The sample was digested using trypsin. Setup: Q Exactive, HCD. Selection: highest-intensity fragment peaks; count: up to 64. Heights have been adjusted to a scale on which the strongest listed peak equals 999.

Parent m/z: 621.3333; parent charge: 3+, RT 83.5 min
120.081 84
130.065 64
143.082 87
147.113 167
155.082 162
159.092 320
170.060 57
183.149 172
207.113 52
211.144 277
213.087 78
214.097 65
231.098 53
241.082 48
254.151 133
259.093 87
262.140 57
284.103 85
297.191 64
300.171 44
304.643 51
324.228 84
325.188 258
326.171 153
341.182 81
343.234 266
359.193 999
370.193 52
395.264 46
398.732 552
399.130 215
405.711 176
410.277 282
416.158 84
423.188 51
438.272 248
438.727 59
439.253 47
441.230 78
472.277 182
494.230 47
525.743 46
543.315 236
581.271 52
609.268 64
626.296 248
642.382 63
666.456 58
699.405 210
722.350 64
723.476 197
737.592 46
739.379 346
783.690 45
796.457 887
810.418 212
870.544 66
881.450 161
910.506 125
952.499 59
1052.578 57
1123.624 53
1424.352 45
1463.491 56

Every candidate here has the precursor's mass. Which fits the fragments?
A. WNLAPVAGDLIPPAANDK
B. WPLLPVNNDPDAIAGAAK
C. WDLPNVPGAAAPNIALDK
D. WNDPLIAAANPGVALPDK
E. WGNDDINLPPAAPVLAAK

Best fit: D

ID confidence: very high, 99%
Annotation: 143.082 (int(AA)), 147.113 (y1), 155.082 (int(PG)), 159.092 (immonium W), 183.149 (int(PL-CO)), 211.144 (int(PL)), 213.087 (int(DP)), 254.151 (int(PGV)), 262.140 (y2), 284.103 (b2-NH3), 324.228 (int(PLI)), 325.188 (int(PGVA)), 326.171 (int(DPL)), 341.182 (y3-H2O), 359.193 (y3), 395.264 (int(PLIA)), 398.732 (y8++), 399.130 (b3-NH3), 416.158 (b3), 438.272 (int(PGVAL)), 439.253 (int(DPLI)), 472.277 (y4), 543.315 (y5), 609.268 (b5-NH3), 626.296 (b5), 642.382 (y6), 699.405 (y7), 722.350 (b6-NH3), 739.379 (b6), 796.457 (y8), 810.418 (b7), 881.450 (b8), 910.506 (y9), 952.499 (b9), 1052.578 (y11), 1123.624 (y12)